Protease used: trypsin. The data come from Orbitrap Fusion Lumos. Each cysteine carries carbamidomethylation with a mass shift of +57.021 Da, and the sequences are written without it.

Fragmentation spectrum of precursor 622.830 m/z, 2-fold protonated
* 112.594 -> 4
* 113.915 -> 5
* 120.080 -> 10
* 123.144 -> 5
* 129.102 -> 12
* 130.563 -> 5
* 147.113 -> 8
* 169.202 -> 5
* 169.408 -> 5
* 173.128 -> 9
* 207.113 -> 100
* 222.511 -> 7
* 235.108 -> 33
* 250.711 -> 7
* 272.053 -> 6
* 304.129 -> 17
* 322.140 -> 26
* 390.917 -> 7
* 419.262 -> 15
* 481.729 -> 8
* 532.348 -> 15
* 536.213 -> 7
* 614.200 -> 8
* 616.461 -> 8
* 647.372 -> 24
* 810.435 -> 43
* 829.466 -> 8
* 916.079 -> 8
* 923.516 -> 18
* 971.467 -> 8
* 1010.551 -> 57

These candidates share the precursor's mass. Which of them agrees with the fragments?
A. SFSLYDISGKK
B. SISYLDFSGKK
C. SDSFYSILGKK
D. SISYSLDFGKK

Option: A; peptide: SFSLYDISGKK. Per candidate, the matched b and y ions number 9 for A, 2 for B, 1 for C and 1 for D.

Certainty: 0.99
Identified fragments: 147.113: y1, 419.262: y4, 532.348: y5, 647.372: y6, 810.435: y7, 923.516: y8, 1010.551: y9, 235.108: b2, 322.140: b3, 129.102: y1-H2O, 304.129: b3-H2O, 207.113: a2, 120.080: immonium F